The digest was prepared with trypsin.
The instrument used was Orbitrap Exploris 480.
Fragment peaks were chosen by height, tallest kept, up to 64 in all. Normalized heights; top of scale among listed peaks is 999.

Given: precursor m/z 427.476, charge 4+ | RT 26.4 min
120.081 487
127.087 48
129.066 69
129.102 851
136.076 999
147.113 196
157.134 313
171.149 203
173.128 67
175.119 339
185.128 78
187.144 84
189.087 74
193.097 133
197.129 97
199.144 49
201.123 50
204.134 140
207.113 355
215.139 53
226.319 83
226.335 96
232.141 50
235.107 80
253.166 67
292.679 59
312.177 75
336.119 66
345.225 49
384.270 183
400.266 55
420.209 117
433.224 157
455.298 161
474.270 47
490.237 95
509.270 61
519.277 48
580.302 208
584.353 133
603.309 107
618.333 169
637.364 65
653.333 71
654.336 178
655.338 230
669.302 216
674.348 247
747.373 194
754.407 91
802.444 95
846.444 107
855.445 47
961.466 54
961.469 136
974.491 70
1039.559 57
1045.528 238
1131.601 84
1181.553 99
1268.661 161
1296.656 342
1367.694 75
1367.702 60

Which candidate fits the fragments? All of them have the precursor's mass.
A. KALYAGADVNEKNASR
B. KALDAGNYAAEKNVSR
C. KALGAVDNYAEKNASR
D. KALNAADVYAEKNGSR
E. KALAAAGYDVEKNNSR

E, which is KALAAAGYDVEKNNSR.

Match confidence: 0.99
Peak annotations: {"immonium Y": 136.076, "y1": 175.119, "GYD internal": 336.119, "b5": 455.298, "y4": 490.237, "y5": 618.333, "y6": 747.373, "y7": 846.444, "y8": 961.469, "y10": 1181.553}
Probable second peptide in the scan: AYAGDKAEEIGR [z=3] - y2 232.141, b2 235.107, y3 345.225, y4 474.270, y5 603.309, y6 674.348, y7 802.444, y9 974.491, y10 1045.528